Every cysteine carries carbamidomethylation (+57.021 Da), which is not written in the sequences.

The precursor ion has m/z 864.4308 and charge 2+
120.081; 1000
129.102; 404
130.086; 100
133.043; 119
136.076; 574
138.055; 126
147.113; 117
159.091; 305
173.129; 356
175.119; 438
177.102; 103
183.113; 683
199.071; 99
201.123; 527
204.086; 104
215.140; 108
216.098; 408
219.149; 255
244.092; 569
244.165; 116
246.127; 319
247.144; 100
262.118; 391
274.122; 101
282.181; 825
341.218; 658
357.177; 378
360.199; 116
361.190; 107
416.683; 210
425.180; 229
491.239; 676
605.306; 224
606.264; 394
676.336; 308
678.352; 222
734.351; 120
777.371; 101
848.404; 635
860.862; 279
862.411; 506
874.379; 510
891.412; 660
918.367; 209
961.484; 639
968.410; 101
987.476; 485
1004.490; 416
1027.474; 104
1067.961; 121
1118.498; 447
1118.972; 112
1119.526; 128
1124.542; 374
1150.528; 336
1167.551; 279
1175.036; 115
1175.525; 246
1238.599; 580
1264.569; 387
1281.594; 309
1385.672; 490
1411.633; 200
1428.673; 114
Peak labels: 175.119 y1 | 360.199 y3 | 491.239 y4 | 606.264 y5 | 777.371 y6 | 891.412 y7 | 1004.490 y8 | 1167.551 y9 | 1281.594 y10 | 1428.673 y11 | 201.123 b2 | 874.379 y7-17 | 987.476 y8-17 | 1150.528 y9-17 | 1264.569 y10-17 | 1411.633 y11-17 | 183.113 b2-18 | 282.181 b3-18 | 173.129 a2 | 219.149 internal VF-28 | 247.144 internal VF | 262.118 internal FN | 361.190 internal VFN | 425.180 internal FNY | 120.081 immonium F | 136.076 immonium Y
Peptide candidates:
#1 VTVFNYINK(carb)DMNAR, 0.90
Modified residues: carbamylation on K9
Calculated mass: 1726.8461 Da
Precursor error: +0.6 ppm
Intensity explained: 50%
Cleavages seen: 11 of 13
Protein's organism: Dreissena polymorpha

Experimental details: The sample derives from Dreissena polymorpha. Proteolysis was carried out with trypsin. Instrument of acquisition: Q Exactive HF.